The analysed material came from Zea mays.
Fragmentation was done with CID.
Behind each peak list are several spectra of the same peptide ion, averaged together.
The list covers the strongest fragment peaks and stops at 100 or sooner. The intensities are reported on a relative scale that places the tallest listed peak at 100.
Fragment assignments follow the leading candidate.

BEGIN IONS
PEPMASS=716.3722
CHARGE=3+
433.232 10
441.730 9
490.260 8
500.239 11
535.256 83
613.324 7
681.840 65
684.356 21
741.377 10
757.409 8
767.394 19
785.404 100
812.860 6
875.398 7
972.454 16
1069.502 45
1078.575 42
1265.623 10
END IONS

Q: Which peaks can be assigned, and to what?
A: [(875.398, "y7"), (972.454, "y8 +P"), (1069.502, "y9 +P"), (535.256, "y9²⁺"), (1265.623, "y11 +PV"), (681.840, "y12²⁺ +P"), (500.239, "b4"), (613.324, "b5 +L"), (684.356, "b6 +A"), (785.404, "b7 +T"), (441.730, "b8²⁺ +P"), (490.260, "b9²⁺ +P"), (1078.575, "b10 +V"), (767.394, "b7-H2O"), (757.409, "a7")]

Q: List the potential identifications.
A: RVDELATPPVPPTDYTFTK
Reliability: 0.99